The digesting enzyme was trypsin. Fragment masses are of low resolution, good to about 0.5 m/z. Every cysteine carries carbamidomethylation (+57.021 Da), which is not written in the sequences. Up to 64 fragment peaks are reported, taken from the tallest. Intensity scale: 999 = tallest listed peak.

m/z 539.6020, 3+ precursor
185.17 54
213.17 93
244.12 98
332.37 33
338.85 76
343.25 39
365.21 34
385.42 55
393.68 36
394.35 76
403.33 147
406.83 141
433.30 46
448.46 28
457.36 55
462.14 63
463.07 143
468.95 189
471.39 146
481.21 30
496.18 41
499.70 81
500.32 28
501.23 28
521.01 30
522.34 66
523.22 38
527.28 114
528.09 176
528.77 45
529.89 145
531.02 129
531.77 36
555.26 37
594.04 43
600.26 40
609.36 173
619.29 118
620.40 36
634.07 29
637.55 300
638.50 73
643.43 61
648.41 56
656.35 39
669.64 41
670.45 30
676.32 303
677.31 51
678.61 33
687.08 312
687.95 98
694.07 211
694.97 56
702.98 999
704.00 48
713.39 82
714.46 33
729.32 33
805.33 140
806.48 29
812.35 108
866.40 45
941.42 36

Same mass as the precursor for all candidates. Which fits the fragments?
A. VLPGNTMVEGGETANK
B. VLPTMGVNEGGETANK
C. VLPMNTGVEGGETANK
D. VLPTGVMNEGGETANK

Answer: C
How many b and y ions does each candidate match? 13 for A, 11 for B, 16 for C and 11 for D.

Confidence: 0.99
Labelled peaks: {"433.30": "y4+", "619.29": "y6+", "676.32": "y7+", "805.33": "y8+", "403.33": "y8++", "481.21": "y10++", "531.77": "y11++", "702.98": "y14++", "213.17": "b2+", "555.26": "b5+", "656.35": "b6+", "713.39": "b7+", "812.35": "b8+", "406.83": "b8++", "941.42": "b9+", "471.39": "b9++", "499.70": "b10++", "528.09": "b11++", "643.43": "b13++", "244.12": "y2-NH3+", "185.17": "a2+", "527.28": "a5+", "620.40": "y6+ 13C", "677.31": "y7+ 13C", "714.46": "b7+ 13C", "806.48": "y8+ 13C"}